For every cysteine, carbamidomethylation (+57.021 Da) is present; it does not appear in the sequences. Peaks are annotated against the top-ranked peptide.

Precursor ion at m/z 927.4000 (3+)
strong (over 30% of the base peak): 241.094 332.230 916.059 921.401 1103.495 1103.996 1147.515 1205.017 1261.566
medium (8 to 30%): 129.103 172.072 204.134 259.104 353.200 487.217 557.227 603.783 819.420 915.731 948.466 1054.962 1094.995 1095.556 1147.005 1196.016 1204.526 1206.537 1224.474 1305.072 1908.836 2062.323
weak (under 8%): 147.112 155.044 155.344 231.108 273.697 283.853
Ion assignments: {"147.11": "y1 +K", "204.13": "y2 +G", "332.23": "y3 +K", "819.42": "y7", "948.47": "y8 +E", "1206.54": "y10 +EE", "603.78": "y10++", "1054.96": "y18++", "1103.50": "y19++ +P", "1147.01": "y20++ +S", "1204.53": "y21++ +D", "172.07": "b2 +NG", "259.10": "b3 +S", "487.22": "b5 +LD", "129.10": "y1-H2O", "1196.02": "y21-NH3++", "155.04": "b2-NH3", "241.09": "b3-H2O", "557.23": "b6-NH3", "231.11": "a3", "921.40": "prec-NH3+++", "1104.00": "y19++ 13C", "1147.52": "y20++ 13C", "1205.02": "y21++ 13C"}
Suggested sequence: NGSLDSPGKQDTEEDEEEDEKDKGK picked at isotope +1
Reliability: 0.50
Competing matches: NGSLDSPGKQ[+0.9840]DTEEDEEEDEKDKGK, 0.40
A deamidated peptide is hard to tell from a heavier isotope of the unmodified one.
Taxon: Homo sapiens
Neutral mass: 2779.178 Da (M+1 peak)

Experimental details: Sample organism: Homo sapiens. The protease here was trypsin. Dissociation method: HCD.